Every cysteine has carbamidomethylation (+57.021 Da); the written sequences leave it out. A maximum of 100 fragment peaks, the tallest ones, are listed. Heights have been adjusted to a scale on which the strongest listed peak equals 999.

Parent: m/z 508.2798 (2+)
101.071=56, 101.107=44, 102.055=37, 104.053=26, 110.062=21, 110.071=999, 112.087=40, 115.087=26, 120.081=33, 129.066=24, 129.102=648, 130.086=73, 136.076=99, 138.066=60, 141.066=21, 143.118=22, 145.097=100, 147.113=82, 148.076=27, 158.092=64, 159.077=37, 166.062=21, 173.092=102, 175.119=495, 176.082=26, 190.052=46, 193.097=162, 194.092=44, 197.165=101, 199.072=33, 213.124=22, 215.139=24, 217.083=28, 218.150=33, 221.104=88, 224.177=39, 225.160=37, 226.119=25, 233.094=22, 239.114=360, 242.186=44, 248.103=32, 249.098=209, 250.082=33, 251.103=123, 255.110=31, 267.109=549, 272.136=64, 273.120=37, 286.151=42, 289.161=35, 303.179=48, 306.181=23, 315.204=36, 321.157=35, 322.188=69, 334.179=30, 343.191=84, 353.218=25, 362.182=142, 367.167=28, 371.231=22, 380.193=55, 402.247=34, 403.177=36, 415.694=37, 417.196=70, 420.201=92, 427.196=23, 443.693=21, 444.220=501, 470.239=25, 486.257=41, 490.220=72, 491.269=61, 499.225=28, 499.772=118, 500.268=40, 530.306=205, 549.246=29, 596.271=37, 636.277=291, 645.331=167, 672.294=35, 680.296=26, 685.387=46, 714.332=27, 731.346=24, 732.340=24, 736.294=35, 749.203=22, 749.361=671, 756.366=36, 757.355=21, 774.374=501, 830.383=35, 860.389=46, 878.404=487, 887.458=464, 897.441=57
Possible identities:
1) KLEDQVQR (firm, 99%)
Error: -0.7 ppm
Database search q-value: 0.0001
Protein match: Motile sperm domain-containing protein 2 (MOSPD2, Q8NHP6)
Position in protein: 483-490
Observed mass: 1014.545 Da
Identified fragments: 101.07 [imm(Q)]; 101.11 [a1]; 102.06 [imm(E)]; 112.09 [imm(R-NH3)]; 158.09 [y1-NH3]; 175.12 [y1]; 224.18 [b2-H2O]; 225.16 [b2-NH3]; 242.19 [b2]; 286.15 [y2-NH3]; 303.18 [y2]; 353.22 [b3-H2O]; 371.23 [b3]; 402.25 [y3]; 486.26 [b4]; 499.77 [precursor-NH3^2]; 530.31 [y4]; 645.33 [y5]; 756.37 [y6-H2O]; 757.36 [y6-NH3]; 774.37 [y6]; 887.46 [y7]

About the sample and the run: The study's record names Homo sapiens and Mus musculus. Protease for the digest: trypsin. Spectra were acquired by HCD fragmentation; the instrument was Q Exactive.